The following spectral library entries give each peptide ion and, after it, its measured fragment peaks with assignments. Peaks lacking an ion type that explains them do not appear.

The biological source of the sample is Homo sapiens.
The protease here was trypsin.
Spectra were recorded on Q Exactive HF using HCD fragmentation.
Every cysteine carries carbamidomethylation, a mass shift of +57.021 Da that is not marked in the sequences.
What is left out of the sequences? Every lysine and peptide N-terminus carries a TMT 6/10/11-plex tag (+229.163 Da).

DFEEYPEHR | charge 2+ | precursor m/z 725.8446
110.072=58 "immonium H"
112.087=5 "immonium R-NH3"
136.076=12 "immonium Y"
158.092=10 "y1-NH3"
175.119=59 "y1"
230.170=100 "intact tag"
294.167=8 "y2-H2O"
295.151=13 "y2-NH3"
312.178=46 "y2"
345.197=33 "b1"
364.162=6 "internal-PEH"
464.271=9 "a2"
492.266=12 "b2"
521.247=9 "y4-NH3"
538.273=11 "y4"
593.314=11 "a3"
621.308=36 "b3"
701.336=16 "y5"
722.356=21 "a4"
750.351=61 "b4"
830.378=7 "y6"
885.419=17 "a5"
913.414=28 "b5"
1106.490=17 "y8"
1111.514=6 "a7"
1139.510=9 "b7"
Probability correct: 99%

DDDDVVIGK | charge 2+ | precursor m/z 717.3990
230.170=84 "intact tag"
345.197=16 "b1"
346.088=4 "internal-DDD"
376.275=30 "y1"
433.297=42 "y2"
445.156=3 "internal-DDDV"
460.224=22 "b2"
546.381=28 "y3"
575.251=27 "b3"
645.449=16 "y4"
672.267=4 "b4-H2O"
690.278=100 "b4"
744.518=14 "y5"
761.352=9 "a5"
789.346=49 "b5"
859.544=9 "y6"
860.419=11 "a6"
888.414=37 "b6"
974.572=4 "y7"
1001.498=9 "b7"
1058.522=3 "b8"
1089.596=3 "y8"
Probability correct: 99%

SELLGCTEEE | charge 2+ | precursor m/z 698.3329
133.043=9 "immonium C(cam)"
148.060=21 "y1"
230.170=41 "intact tag"
259.092=40 "y2-H2O"
418.254=7 "a2"
446.250=51 "b2"
531.339=18 "a3"
541.321=4 "b3-H2O"
559.333=100 "b3"
644.422=9 "a4"
672.416=54 "b4"
729.438=48 "b5"
861.473=22 "a6"
889.468=14 "b6"
972.506=8 "b7-H2O"
Probability correct: 98%

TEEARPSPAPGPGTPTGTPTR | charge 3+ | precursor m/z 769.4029
112.087=23 "immonium R-NH3"
155.081=29 "internal-PG"
158.092=18 "y1-NH3"
171.113=30 "internal-TP-CO"
175.119=87 "y1"
185.092=14 "internal-PS"
199.108=38 "internal-TP"
230.170=98 "intact tag"
238.119=25 "internal-SPA-H2O"
256.129=20 "internal-SPA"
259.140=18 "y2-NH3"
331.217=25 "b1"
356.193=65 "y3-NH3"
373.219=34 "y3"
408.724=29 "b5(2+)"
460.260=43 "b2"
531.289=19 "y5"
561.309=22 "a3"
569.796=15 "y12(2+)"
584.812=31 "b9(2+)"
589.303=76 "b3"
660.340=26 "b4"
661.849=28 "b11(2+)"
729.388=100 "y7"
738.886=27 "b13(2+)"
763.399=15 "precursor-H2O(3+)"
789.409=31 "b14(2+)"
799.414=81 "b5-NH3"
830.435=15 "y8"
859.452=37 "y18(2+)"
887.457=17 "y9"
888.460=17 "b16(2+)"
916.972=18 "b17(2+)"
983.499=35 "b7-NH3"
984.508=46 "y10"
1041.532=36 "y11"
1138.584=91 "y12"
1140.626=31 "a9"
1151.590=21 "b9-NH3"
1168.622=16 "b9"
1306.675=31 "y14"
1490.759=44 "y16"
Probability correct: 99%

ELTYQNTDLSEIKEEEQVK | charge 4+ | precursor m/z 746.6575
136.076=91 "immonium Y"
230.170=100 "intact tag"
359.212=27 "b1"
376.276=97 "y1"
472.297=39 "b2"
475.344=26 "y2"
555.334=31 "b3-H2O"
573.345=95 "b3"
603.403=20 "y3"
674.397=19 "y7(2+)"
708.410=16 "a4"
718.399=23 "b4-H2O"
730.939=18 "y8(2+)"
736.407=51 "b4"
795.460=11 "y9(2+)"
838.977=40 "y10(2+)"
864.466=51 "b5"
895.519=14 "y11(2+)"
953.032=16 "y12(2+)"
978.510=11 "b6"
1194.585=18 "b8"
Probability correct: 99%

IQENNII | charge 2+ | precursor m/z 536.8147
132.102=7 "y1"
229.093=6 "internal-NN"
230.170=68 "intact tag"
245.186=5 "y2"
315.258=29 "a1"
343.253=79 "b1"
443.318=10 "a2"
454.287=4 "b2-NH3"
471.313=82 "b2"
572.362=26 "a3"
583.329=8 "b3-NH3"
600.356=66 "b3"
686.404=21 "a4"
714.399=100 "b4"
800.447=50 "a5"
811.415=15 "b5-NH3"
828.442=93 "b5"
Probability correct: 95%